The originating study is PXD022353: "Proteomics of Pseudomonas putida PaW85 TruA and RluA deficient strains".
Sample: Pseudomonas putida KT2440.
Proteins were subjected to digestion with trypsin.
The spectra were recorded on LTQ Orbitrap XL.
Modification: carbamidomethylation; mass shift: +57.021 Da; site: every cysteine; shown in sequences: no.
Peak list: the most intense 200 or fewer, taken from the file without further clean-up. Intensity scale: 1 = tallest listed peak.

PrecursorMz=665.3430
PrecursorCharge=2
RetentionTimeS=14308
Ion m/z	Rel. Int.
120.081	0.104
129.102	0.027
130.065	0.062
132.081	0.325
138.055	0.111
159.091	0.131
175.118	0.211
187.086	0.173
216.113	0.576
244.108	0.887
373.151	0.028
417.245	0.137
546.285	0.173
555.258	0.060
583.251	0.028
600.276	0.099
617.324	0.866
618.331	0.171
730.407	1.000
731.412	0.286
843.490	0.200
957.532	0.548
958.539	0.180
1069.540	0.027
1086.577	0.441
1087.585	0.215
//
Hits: {"GWENLLAELER": "secure, 99%"}
Precursor error: -0.8 ppm
Explained intensity: 88%
Cleavages seen: 8 of 10
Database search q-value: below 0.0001
Protein: DNA mismatch repair protein MutS (mutS, Q88ME7)
Position in protein: 159-169
Observed mass: 1328.671 Da
Residues the ladder does not order: G1-W2, L9-E10
Peak assignments:
175.118,y1
417.245,y3
546.285,y4
617.324,y5
730.407,y6
843.490,y7
957.532,y8
1086.577,y9
244.108,b2
373.151,b3
600.276,b5
1069.540,y9-NH3
583.251,b5-NH3
216.113,a2
159.091,W immonium
618.331,y5 isotope
731.412,y6 isotope
958.539,y8 isotope
1087.585,y9 isotope